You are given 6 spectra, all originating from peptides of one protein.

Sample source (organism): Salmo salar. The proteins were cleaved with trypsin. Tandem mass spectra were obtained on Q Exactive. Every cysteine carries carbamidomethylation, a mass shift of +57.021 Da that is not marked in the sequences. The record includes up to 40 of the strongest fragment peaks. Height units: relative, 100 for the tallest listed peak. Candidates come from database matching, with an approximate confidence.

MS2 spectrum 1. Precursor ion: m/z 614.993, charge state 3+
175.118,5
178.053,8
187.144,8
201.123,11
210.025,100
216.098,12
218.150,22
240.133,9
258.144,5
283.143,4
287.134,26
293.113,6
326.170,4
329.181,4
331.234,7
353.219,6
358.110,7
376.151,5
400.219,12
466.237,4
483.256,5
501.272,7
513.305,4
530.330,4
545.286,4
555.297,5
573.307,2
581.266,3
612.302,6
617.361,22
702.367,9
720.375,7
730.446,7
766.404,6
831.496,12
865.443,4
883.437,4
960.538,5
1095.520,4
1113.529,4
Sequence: EKLMAFYETISQAIKA
Est. probability: 99%
Other contenders: n/a
Interpreted peaks:
| m/z | ion |
|---|---|
| 218.150 | y2 |
| 331.234 | y3 |
| 530.330 | y5 |
| 617.361 | y6 |
| 730.446 | y7 |
| 831.496 | y8 |
| 960.538 | y9 |
| 258.144 | b2 |
| 573.307 | b5 |
| 720.375 | b6 |
| 883.437 | b7 |
| 1113.529 | b9 |
| 201.123 | y2-17 |
| 513.305 | y5-17 |
| 240.133 | b2-18 |
| 353.219 | b3-18 |
| 555.297 | b5-18 |
| 702.367 | b6-18 |
| 1095.520 | b9-18 |
| 287.134 | SQA internal |
| 329.181 | ISQ internal |
| 400.219 | ISQA internal |

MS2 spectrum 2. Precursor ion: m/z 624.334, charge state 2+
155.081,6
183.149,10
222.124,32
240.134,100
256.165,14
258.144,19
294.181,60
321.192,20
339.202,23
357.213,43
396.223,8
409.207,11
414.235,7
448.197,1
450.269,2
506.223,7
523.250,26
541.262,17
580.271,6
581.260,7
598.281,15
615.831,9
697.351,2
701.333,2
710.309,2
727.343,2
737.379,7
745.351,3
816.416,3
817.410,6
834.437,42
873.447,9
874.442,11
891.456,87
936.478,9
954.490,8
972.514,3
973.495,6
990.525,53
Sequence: EKVGPLTNDFK
Est. probability: 99%
Other contenders: n/a
Interpreted peaks:
| m/z | ion |
|---|---|
| 294.181 | y2 |
| 409.207 | y3 |
| 523.250 | y4 |
| 737.379 | y6 |
| 834.437 | y7 |
| 891.456 | y8 |
| 990.525 | y9 |
| 258.144 | b2 |
| 357.213 | b3 |
| 414.235 | b4 |
| 954.490 | b9 |
| 506.223 | y4-17 |
| 817.410 | y7-17 |
| 873.447 | y8-18 |
| 972.514 | y9-18 |
| 973.495 | y9-17 |
| 240.134 | b2-18 |
| 339.202 | b3-18 |
| 396.223 | b4-18 |
| 936.478 | b9-18 |
| 155.081 | GP internal |
| 541.262 | PLTND internal |

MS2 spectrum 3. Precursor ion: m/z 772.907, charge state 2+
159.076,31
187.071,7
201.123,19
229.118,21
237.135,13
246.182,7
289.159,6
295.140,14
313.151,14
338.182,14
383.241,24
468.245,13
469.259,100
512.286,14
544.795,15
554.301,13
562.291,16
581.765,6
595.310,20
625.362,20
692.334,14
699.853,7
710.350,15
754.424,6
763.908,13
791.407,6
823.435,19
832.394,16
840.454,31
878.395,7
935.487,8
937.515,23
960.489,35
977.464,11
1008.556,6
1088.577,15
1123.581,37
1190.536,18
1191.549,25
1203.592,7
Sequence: EVLDKHIDEYRK
Est. probability: 99%
Other contenders: n/a
Interpreted peaks:
| m/z | ion |
|---|---|
| 595.310 | y4 |
| 710.350 | y5 |
| 823.435 | y6 |
| 960.489 | y7 |
| 1088.577 | y8 |
| 544.795 | y8^2 |
| 1203.592 | y9 |
| 229.118 | b2 |
| 699.853 | b11^2 |
| 692.334 | y5-18 |
| 201.123 | a2 |
| 763.908 | precursor-18^2 |

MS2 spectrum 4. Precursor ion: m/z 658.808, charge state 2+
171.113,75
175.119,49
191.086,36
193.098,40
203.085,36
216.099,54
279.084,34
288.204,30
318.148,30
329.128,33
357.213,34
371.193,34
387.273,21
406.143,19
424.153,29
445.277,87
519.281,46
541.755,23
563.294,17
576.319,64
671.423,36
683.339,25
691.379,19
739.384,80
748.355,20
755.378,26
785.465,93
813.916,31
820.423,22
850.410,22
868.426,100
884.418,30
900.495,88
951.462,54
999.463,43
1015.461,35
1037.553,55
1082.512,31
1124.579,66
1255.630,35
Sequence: VAM(+15.99)MEYMAQVK
Est. probability: 95%
Other contenders: VAMM(+15.99)EYMAQVK, 5%
Interpreted peaks for the leading candidate:
| m/z | ion |
|---|---|
| 445.277 | y4 |
| 576.319 | y5 |
| 739.384 | y6 |
| 868.426 | y7 |
| 999.463 | y8 |
| 171.113 | b2 |
| 318.148 | b3 |
| 357.213 | y3-17 |
| 850.410 | y7-18 |
| 406.143 | MEY-18 internal |
| 424.153 | MEY internal |
Likely interfering peptide: MSQLEQMSHDNGNLVLR (3+), giving y1 175.119, y2 288.204, y3 387.273, y6 671.423, y7 785.465, y8 900.495, y9 1037.553, y10 1124.579, y11 1255.630

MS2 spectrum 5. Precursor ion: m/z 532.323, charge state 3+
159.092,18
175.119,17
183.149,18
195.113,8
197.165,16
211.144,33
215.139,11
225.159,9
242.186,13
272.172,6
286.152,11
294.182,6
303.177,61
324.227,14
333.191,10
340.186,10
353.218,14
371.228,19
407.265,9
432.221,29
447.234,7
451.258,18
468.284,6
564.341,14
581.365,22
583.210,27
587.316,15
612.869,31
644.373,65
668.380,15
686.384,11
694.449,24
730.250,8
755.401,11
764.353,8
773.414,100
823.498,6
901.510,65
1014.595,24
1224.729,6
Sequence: KLEPLIKEIVEQR
Est. probability: 99%
Other contenders: n/a
Interpreted peaks:
| m/z | ion |
|---|---|
| 175.119 | y1 |
| 303.177 | y2 |
| 432.221 | y3 |
| 644.373 | y5 |
| 773.414 | y6 |
| 901.510 | y7 |
| 451.258 | y7^2 |
| 1014.595 | y8 |
| 564.341 | y9^2 |
| 1224.729 | y10 |
| 612.869 | y10^2 |
| 242.186 | b2 |
| 371.228 | b3 |
| 468.284 | b4 |
| 581.365 | b5 |
| 694.449 | b6 |
| 286.152 | y2-17 |
| 755.401 | y6-18 |
| 668.380 | y11-18^2 |
| 225.159 | b2-17 |
| 353.218 | b3-18 |
| 183.149 | PL-28 internal |
| 211.144 | PL internal |
| 324.227 | PLI internal |
| 340.186 | LEP internal |
Likely interfering peptide: HGTDDGM(+15.99)VWMNWK (3+), giving y2 333.191, y3 447.234, b6 583.210, b7 730.250, y5 764.353

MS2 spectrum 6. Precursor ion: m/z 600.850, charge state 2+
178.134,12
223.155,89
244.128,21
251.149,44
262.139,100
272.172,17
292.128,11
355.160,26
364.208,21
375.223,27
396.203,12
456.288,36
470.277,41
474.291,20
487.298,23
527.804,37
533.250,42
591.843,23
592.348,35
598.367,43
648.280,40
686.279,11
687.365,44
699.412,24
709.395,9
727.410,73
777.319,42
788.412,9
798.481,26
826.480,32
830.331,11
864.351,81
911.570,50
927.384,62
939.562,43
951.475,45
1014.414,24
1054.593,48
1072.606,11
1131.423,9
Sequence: RAELKEVLDK
Est. probability: 99%
Other contenders: n/a
Interpreted peaks:
| m/z | ion |
|---|---|
| 262.139 | y2 |
| 375.223 | y3 |
| 474.291 | y4 |
| 470.277 | b4 |
| 598.367 | b5 |
| 727.410 | b6 |
| 364.208 | b6^2 |
| 826.480 | b7 |
| 939.562 | b8 |
| 1054.593 | b9 |
| 527.804 | b9^2 |
| 244.128 | y2-18 |
| 456.288 | y4-18 |
| 709.395 | b6-18 |
| 699.412 | a6 |
| 798.481 | a7 |
| 911.570 | a8 |
| 591.843 | precursor-18^2 |
Likely interfering peptide: GDYSEDCTPR (2+), giving y2 272.172, y4 533.250, y5 648.280, y6 777.319, y7 864.351

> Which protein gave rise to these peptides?
Apolipoprotein A-I (APOA1, B5XBH3).

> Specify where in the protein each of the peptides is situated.
VAMMEYMAQVK (34-44), RAELKEVLDK (121-130), EVLDKHIDEYRK (126-137), KLEPLIKEIVEQR (138-150), EKVGPLTNDFK (225-235), EKLMAFYETISQAIKA (247-262).

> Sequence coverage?
68 of 262 residues covered (26%).